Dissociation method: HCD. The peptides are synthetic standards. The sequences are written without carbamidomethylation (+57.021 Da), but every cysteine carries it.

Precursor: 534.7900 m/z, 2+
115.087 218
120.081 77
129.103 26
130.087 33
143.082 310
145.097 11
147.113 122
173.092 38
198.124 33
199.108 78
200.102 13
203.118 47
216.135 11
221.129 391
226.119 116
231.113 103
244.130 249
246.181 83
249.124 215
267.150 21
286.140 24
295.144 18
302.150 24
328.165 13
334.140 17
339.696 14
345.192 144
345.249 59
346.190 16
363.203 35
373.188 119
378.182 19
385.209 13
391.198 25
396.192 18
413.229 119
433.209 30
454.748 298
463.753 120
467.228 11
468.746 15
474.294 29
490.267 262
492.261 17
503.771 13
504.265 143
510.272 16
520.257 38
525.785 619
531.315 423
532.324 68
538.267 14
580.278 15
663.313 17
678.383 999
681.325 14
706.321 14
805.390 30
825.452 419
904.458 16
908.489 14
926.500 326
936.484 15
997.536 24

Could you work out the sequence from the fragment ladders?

Charge 2+ and m/z 534.7900 put the neutral mass of the precursor at 1067.565 Da.

y-ion series, C-terminus onward, starting at 19.018 (water plus a proton):
y1 147.113: +128.095 = K
y2 246.181: +99.068 = V
y3 345.249: +99.068 = V
y4 474.294: +129.045 = E
y5 531.315: +57.021 = G
y6 678.383: +147.068 = F
y7 825.452: +147.069 = F
y8 926.500: +101.048 = T
y9 997.536: +71.036 = A
End of the y ladder to MH+: 71.04 = A

Here is the b series, read from the N-terminus and starting from a proton (1.007):
b2 143.082: +142.075 = a mass that would fit A + A
b3 244.130: +101.048 = T
b4 391.198: +147.068 = F
b5 538.267: +147.069 = F

AATFFGEVVK is the matched peptide, and its calculated mass is 1067.565 Da.

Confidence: 0.99
What each peak is: 678.383 = y6; 525.785 = precursor-18^2+; 531.315 = y5; 825.452 = y7; 221.129 = int TF-28; 926.500 = y8; 143.082 = b2; 454.748 = y8-18^2+; 490.267 = y9-18^2+; 244.130 = b3; 115.087 = a2; 249.124 = int TF; 147.113 = y1; 463.753 = y8^2+; 413.229 = y7^2+; 373.188 = b4-18; 226.119 = b3-18; 231.113 = int TF-18; 246.181 = y2; 120.081 = imm F; 345.249 = y3; 520.257 = b5-18; 173.092 = int AT; 363.203 = a4; 130.087 = y1-17; 433.209 = int FGEV; 805.390 = b8-18; 474.294 = y4; 129.103 = y1-18; 391.198 = b4; 997.536 = y9; 286.140 = int GEV; 267.150 = int FF-28; 378.182 = int TFF-18; 295.144 = int FF; 396.192 = int TFF; 334.140 = int FGE; 510.272 = a5; 904.458 = b9-18; 339.696 = y6^2+; 538.267 = b5; 706.321 = b7-18; 908.489 = y8-18; 385.209 = int GEVV; 216.135 = a3; 145.097 = int AT-28; 467.228 = int ATFF